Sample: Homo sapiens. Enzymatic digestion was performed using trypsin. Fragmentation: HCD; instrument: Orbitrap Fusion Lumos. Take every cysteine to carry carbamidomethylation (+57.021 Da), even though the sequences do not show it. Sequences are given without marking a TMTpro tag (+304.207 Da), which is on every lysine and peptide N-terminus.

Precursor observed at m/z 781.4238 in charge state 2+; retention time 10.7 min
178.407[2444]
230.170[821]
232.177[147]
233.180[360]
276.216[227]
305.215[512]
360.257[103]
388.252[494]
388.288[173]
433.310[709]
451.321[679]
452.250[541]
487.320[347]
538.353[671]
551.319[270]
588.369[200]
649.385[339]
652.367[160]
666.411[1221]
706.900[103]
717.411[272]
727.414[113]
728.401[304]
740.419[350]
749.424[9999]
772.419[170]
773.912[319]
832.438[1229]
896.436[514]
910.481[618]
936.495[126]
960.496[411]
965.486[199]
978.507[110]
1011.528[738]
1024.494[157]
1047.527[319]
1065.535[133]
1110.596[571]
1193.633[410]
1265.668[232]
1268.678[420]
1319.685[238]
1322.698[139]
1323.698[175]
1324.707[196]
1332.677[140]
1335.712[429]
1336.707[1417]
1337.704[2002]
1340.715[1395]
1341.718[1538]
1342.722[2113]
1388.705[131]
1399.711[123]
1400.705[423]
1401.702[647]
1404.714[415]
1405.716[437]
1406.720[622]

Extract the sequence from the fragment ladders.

The neutral mass is 1560.833 Da for the 2+ precursor at m/z 781.4238.

In the y series, reading runs from the C-terminus and begins at water plus a proton (19.018):
y1 451.321: +432.303 = K(+304.21)
y2 538.353: +87.032 = S
y3 666.411: +128.058 = Q
y5 910.481: +244.070 = a gap that may be D + E, or M(+15.99) + P (this step gives no order)
y6 1011.528: +101.047 = T
y7 1110.596: +99.068 = V
MH+ exceeds the last y ion by 451.24, corresponding to M(+15.99) with the terminal +304.21

b series, reading in from the N-terminus, initial value a proton (1.007):
b1 452.250: +451.243 = M(+15.99) with the terminal +304.21
b2 551.319: +99.069 = V
b3 652.367: +101.048 = T
b5 896.436: +244.069 = a gap that may be D + E, or M(+15.99) + P (this step gives no order)
b6 1024.494: +128.058 = Q
Last b -> MH+ - H2O (whole peptide): 519.34 = a gap that may be K(+304.21) + S (this step gives no order)

Together the steps give M(ox)VT[gap 244.069]QSK, with each open stretch written as its mass.

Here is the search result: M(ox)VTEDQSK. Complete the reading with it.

The gap of 244.069 is ED, calculated 244.070.
Calculated mass 1560.831 Da; observed 1560.833 Da.

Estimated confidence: confident
Peak annotations:
ion	m/z
tag ion	305.215
y1-18	433.310
y1	451.321
b1	452.250
b2-64	487.320
y2	538.353
b2	551.319
b3-64	588.369
y3-17	649.385
b3	652.367
y3	666.411
b4-64	717.411
p-64^2	749.424
p-18^2	772.419
b5-64	832.438
b5	896.436
y5	910.481
b6-64	960.496
y6	1011.528
b6	1024.494
b7-64	1047.527
y7	1110.596